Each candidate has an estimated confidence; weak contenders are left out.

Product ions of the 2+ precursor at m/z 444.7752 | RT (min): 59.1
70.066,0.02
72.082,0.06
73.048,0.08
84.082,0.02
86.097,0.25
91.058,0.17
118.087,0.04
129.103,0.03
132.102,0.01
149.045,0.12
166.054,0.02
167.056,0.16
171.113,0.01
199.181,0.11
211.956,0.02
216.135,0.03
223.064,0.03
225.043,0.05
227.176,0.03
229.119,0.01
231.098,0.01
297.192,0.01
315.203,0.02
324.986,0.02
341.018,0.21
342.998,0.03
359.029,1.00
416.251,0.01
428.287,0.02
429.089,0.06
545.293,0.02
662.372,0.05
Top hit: ILSKVTEV
Probability correct: 45%
Alternative assignments: KVSITDLL (prob. 10%)
More than one sequence is compatible with the scan.
Observed mass: 887.536 Da
Peak identities (top candidate): 118.087 = y1+ | 662.372 = y6+ | 227.176 = b2+ | 229.119 = y2-H2O+ | 199.181 = a2+ | 72.082 = imm V | 84.082 = imm K-NH3 | 86.097 = imm L/I

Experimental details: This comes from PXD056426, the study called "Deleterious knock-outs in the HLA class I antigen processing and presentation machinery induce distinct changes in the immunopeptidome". The sample was taken from Homo sapiens. Conditions of this sample: strain: HAP1; material: cultured cells; extract: HLA class I immunopeptides (W6/32 immunoprecipitation). Was there a digestion step? No, the peptides were measured without protease treatment. How were the spectra acquired? On Q Exactive HF, using HCD.